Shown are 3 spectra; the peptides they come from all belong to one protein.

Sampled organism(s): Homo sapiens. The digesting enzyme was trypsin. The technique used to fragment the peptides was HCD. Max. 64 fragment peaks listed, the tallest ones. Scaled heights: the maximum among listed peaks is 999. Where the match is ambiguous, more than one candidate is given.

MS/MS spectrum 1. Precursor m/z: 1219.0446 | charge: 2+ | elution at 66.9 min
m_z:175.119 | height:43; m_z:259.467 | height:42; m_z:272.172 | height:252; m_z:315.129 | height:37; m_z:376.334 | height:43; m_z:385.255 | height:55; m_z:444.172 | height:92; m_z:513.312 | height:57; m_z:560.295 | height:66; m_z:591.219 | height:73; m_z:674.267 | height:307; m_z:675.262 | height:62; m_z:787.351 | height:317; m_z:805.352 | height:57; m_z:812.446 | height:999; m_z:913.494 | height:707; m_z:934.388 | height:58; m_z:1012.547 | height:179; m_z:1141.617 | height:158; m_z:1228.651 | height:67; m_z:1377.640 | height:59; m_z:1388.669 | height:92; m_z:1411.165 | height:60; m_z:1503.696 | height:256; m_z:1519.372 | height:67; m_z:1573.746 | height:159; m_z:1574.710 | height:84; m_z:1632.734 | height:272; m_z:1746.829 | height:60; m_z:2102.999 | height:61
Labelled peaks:
175.12  y1 +R
272.17  y2 +P
385.26  y3 +I
513.31  y4 +Q
812.45  y7 +PAM
913.49  y8 +T
1012.55  y9 +V
1141.62  y10 +E
1228.65  y11 +S
1388.67  y12 +C[Carbamidomethyl]
1503.70  y13 +D
1632.73  y14 +E
591.22  b5
805.35  b7 +TL
934.39  b8 +E
315.13  b3-H2O
444.17  b4-H2O
674.27  b6-H2O
787.35  b7-H2O
Putative peptide: [Carbamyl]-TTSEETLEDC[Carbamidomethyl]SEVTPAMQIPR
Probability correct: 99%
Close rivals: none close

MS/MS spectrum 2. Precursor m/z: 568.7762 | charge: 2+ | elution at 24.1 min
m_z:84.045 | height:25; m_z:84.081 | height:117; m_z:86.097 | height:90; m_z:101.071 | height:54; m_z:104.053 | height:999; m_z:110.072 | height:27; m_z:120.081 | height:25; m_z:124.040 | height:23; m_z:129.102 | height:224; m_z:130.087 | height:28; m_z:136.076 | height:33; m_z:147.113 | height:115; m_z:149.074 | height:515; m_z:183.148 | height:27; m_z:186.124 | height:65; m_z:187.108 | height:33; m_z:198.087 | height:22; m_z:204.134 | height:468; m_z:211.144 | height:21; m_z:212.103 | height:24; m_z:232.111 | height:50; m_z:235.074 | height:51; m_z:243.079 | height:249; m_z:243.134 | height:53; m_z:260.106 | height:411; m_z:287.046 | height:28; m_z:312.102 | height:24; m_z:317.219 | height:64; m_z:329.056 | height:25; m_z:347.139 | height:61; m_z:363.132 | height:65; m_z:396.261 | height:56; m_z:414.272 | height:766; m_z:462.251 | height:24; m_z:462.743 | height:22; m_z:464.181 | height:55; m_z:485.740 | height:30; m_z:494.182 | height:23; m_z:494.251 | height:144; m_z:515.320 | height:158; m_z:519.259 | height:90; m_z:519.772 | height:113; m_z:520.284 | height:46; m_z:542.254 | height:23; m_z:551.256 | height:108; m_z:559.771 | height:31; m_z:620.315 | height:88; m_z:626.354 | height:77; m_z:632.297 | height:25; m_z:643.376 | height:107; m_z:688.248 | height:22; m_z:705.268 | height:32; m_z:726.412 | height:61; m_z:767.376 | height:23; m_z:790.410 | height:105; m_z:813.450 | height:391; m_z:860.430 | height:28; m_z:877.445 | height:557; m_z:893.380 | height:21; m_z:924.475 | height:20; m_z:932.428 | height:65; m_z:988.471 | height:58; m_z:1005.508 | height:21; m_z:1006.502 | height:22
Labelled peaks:
147.11  y1 +K
204.13  y2 +G
317.22  y3 +L
414.27  y4 +P
515.32  y5 +T
643.38  y6 +Q
790.41  y7 +M[Oxidation]
877.45  y8 +S
1005.51  y9 +Q
260.11  b2 +MQ
347.14  b3 +S
129.10  y1-H2O
130.09  y1-NH3
186.12  y2-H2O
187.11  y2-NH3
396.26  y4-H2O
626.35  y6-NH3
726.41  y7-CH4SO
813.45  y8-CH4SO
988.47  y9-NH3
494.25  y9-H2O++
243.08  b2-NH3
705.27  b6-H2O
232.11  a2
559.77  parent-H2O++
183.15  internal PL-CO
211.14  internal PL
235.07  internal SM[Oxidation]
363.13  internal QSM[Oxidation]
464.18  internal SM[Oxidation]QT
84.05  Q-NH3 immonium
84.08  K-NH3 immonium
86.10  L/I immonium
101.07  Q immonium
104.05  M immonium
1006.50  y9 13C
Putative peptide: MQSM[Oxidation]QTPLGK
Probability correct: 99%
Close rivals: none close

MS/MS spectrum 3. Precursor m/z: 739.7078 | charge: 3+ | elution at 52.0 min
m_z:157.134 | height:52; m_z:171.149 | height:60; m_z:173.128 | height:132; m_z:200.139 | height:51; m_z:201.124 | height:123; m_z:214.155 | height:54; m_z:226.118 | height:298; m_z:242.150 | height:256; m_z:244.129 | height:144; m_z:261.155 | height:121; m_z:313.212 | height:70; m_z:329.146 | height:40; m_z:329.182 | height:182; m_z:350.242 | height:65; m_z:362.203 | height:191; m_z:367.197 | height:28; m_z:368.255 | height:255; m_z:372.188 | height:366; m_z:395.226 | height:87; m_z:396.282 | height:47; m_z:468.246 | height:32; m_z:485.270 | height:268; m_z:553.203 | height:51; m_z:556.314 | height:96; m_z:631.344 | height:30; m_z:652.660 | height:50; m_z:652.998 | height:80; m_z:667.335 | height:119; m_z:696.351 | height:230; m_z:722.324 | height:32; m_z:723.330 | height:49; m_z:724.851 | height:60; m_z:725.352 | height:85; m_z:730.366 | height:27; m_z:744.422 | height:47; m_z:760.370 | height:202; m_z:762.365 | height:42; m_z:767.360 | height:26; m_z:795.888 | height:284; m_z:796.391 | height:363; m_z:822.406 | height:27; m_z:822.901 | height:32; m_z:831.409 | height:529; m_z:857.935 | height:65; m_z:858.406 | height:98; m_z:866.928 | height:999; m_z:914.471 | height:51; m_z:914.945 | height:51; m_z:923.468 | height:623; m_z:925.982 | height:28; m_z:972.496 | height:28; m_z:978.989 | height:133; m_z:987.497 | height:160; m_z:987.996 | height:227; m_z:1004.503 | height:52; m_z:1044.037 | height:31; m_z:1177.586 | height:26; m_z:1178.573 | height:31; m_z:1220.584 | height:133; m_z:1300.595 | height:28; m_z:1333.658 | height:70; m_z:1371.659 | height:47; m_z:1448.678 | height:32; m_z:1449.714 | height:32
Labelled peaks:
362.20  y4
762.37  y7 +RED
1004.50  y9 +NK
1220.58  y11 +SE
1333.66  y12 +L
667.34  y12++
1448.68  y13 +D
724.85  y13++
760.37  y14++ +A
795.89  y15++ +A
831.41  y16++ +A
866.93  y17++ +A
923.47  y18++ +L
987.50  y19++ +Q
1044.04  y20++ +L
244.13  b2 +[Carbamyl]-SL
372.19  b3 +Q
485.27  b4 +L
556.31  b5 +A
200.14  y2-H2O
201.12  y2-NH3
822.41  y16-H2O++
822.90  y16-NH3++
858.41  y17-NH3++
914.47  y18-H2O++
914.95  y18-NH3++
978.99  y19-NH3++
226.12  b2-H2O
468.25  b4-NH3
214.16  internal LQ-CO
242.15  internal LQ
329.15  internal AAAD
725.35  y13++ 13C
796.39  y15++ 13C
988.00  y19++ 13C
Putative peptide: [Carbamyl]-SLQLAAAADLSENKREDGSAK
Probability correct: 99%
Close rivals: none close

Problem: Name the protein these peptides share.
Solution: PR domain zinc finger protein 2 (PRDM2, Q13029).